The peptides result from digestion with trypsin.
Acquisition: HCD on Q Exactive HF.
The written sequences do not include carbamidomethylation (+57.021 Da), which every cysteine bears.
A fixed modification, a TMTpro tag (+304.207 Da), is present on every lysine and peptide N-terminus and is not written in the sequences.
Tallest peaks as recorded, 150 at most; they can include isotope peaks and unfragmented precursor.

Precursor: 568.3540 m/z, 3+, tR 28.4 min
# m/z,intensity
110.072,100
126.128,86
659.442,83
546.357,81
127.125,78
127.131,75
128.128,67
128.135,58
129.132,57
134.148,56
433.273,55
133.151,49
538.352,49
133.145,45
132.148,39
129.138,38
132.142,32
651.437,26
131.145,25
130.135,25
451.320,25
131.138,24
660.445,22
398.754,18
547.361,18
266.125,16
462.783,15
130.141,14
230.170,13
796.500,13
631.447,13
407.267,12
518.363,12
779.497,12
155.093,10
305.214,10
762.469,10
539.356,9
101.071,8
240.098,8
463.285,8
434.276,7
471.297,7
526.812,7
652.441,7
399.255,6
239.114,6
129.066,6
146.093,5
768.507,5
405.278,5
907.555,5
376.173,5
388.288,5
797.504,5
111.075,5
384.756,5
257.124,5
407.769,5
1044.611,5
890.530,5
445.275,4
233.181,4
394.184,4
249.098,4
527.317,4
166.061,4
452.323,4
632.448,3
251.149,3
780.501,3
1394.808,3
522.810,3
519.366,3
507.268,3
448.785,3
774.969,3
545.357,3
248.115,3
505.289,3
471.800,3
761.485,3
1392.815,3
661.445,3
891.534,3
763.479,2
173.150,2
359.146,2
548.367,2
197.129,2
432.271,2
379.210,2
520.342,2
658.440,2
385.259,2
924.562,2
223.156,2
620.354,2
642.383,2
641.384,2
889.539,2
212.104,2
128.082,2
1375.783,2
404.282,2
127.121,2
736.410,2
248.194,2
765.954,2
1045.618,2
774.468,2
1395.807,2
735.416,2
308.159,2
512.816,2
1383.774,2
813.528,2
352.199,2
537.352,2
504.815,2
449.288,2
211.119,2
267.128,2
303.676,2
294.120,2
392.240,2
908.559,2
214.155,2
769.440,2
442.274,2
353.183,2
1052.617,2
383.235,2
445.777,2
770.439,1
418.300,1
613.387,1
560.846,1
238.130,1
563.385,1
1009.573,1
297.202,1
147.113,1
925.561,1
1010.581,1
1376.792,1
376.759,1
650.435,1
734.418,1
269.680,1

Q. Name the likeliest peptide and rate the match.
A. QLIHQQLSK
Reliability: 99%

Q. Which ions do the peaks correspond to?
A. 110.072 Imm-H; 126.128 tag reporter; 659.442 b3; 546.357 b2; 127.125 tag reporter; 127.131 tag reporter; 128.128 tag reporter; 128.135 tag reporter; 129.132 tag reporter; 134.148 tag reporter; 433.273 b1; 133.151 tag reporter; 538.352 y2; 133.145 tag reporter; 132.148 tag reporter; 129.138 tag reporter; 132.142 tag reporter; 651.437 y3; 131.145 tag reporter; 130.135 tag reporter; 451.320 y1; 131.138 tag reporter; 660.445 b3 13C; 398.754 b4++; 547.361 b2 13C; 266.125 internal HQ; 462.783 b5++; 130.141 tag reporter; 796.500 b4; 631.447 a3; 518.363 a2; 779.497 y4; 305.214 whole tag; 762.469 y4-NH3; 539.356 y2 13C; 101.071 Imm-Q; 463.285 b5++ 13C; 434.276 b1 13C; 526.812 b6++; 652.441 y3 13C; 399.255 b4++ 13C; 768.507 a4; 405.278 a1; 907.555 y5; 797.504 b4 13C; 111.075 Imm-H 13C; 257.124 internal QQ; 1044.611 y6; 890.530 y5-NH3; 445.275 y5-H2O++; 394.184 internal HQQ; 527.317 b6++ 13C; 452.323 y1 13C; 632.448 a3 13C; 251.149 internal IH; 780.501 y4 13C; 522.810 y6++; 519.366 a2 13C; 507.268 internal IHQQ; 761.485 y4-H2O; 661.445 b3 13C2; 891.534 y5-NH3 13C; 763.479 y4-NH3 13C; 548.367 b2 13C2; 379.210 internal IHQ; 520.342 y2-H2O; 924.562 b5; 223.156 internal IH-CO; 889.539 y5-H2O; 127.121 tag reporter; 1045.618 y6 13C; 267.128 internal HQ 13C; 908.559 y5 13C; 1052.617 b6; 445.777 y5-H2O++ 13C; 238.130 internal HQ-CO; 925.561 b5 13C; 269.680 y2++

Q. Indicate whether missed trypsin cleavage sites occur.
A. It has none.